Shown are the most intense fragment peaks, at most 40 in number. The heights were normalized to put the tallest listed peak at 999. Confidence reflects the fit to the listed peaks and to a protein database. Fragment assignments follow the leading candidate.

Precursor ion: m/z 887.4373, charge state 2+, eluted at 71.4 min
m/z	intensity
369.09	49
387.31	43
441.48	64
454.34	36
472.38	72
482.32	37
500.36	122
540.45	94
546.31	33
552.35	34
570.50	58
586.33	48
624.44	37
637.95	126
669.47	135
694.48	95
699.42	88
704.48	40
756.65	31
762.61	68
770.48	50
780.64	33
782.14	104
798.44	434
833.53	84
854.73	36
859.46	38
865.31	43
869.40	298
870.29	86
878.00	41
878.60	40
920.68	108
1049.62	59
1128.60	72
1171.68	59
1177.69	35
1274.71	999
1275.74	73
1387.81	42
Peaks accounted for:
762.61: y7+
833.53: y8+ +A
920.68: y9+ +S
1049.62: y10+ +E
1177.69: y11+ +Q
1274.71: y12+ +P
637.95: y12++
1387.81: y13+ +L
694.48: y13++
387.31: b4+
500.36: b5+ +L
482.32: b5-H2O+
472.38: a5+
878.60: precursor-H2O++
1275.74: y12+ isotope
Proposed peptides:
1. TGIDLPQESAGMQTTPK: 90%
Precursor error: -0.8 ppm; Share of listed intensity explained: 50%; Source protein: Penicillin-binding protein H (pbpH, Q796K8); Residues: 513-529; Neutral mass: 1772.860 Da

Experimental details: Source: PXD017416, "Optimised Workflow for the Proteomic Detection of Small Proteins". Biological source: Bacillus subtilis subsp. subtilis str. 168. It compares small protein enrichment on small-pore solid phase material, alternative proteases to trypsin (Lys-C, Arg-C, chymotrypsin) and a proteogenomic search database, and applies the protocol to cells grown under 14 conditions. Protein digestion was performed with trypsin. The experiment used CID for fragmentation. The fragment scans are low resolution (about ±0.5 m/z).